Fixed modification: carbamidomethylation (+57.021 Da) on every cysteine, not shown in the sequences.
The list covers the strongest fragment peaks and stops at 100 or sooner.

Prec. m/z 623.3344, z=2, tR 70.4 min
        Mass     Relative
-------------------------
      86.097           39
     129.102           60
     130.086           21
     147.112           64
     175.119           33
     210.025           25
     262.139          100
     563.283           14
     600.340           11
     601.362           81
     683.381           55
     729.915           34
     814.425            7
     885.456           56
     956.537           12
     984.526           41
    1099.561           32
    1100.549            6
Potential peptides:
* VRQALDMAVDK - 99%
Elemental formula: C52H92N16O17S
Matched intensity: 72%
Bonds covered: 5 of 10
From protein: Dipeptide ABC transporter-periplasmic binding protein (dppA-III, Q88PG5)
Location: 315-325
Taxon: Pseudomonas putida
Fragment matches:
mz,ion
86.097,imm. L/I
129.102,y1-H2O
130.086,y1-NH3
147.112,y1
262.139,y2
563.283,y5
683.381,b6
814.425,b7
885.456,b8
956.537,a9
984.526,b9
1099.561,b10

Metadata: The biological material was derived from Pseudomonas putida KT2440. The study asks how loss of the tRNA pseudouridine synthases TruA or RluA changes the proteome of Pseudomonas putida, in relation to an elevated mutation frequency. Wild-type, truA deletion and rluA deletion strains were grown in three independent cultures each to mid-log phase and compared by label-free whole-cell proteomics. Sample details: strain: PaW85 (KT2440 isogenic); material: whole cells; genotype: rluA deletion; medium: M9 glucose + casamino acids; time: mid-log phase. Digestion enzyme: trypsin. Mass spectrometer used: LTQ Orbitrap XL.